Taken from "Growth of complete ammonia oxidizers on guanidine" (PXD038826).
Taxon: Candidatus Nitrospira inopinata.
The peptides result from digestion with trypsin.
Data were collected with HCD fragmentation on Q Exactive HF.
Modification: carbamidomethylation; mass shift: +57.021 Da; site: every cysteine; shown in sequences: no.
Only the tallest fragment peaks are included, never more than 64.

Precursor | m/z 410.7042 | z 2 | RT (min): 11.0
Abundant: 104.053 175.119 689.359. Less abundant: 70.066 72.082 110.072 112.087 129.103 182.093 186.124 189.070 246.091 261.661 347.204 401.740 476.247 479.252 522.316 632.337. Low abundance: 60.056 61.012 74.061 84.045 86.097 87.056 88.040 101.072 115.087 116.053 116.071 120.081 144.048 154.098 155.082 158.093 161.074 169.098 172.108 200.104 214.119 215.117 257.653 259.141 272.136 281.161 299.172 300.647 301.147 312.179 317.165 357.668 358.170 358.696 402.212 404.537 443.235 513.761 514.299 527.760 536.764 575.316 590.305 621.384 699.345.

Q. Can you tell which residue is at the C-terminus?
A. R = arginine.

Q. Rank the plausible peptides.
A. MGGVEATR
Certainty: secure, 99%
Alternatives: none

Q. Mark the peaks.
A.
mz,ion
175.12,y1
347.20,y3
476.25,y4
575.32,y5
632.34,y6
689.36,y7
189.07,b2
246.09,b3
158.09,y1-NH3
259.14,y2-NH3
161.07,a2
214.12,internal-GGV
72.08,V immonium
74.06,T immonium
84.05,E-H2O immonium
104.05,M immonium
112.09,R-NH3 immonium

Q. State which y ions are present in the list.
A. y1, y3, y4, y5, y6 and y7.

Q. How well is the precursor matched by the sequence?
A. theoretical_mz=410.7027; error=+3.6 ppm.

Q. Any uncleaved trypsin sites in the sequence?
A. No, none.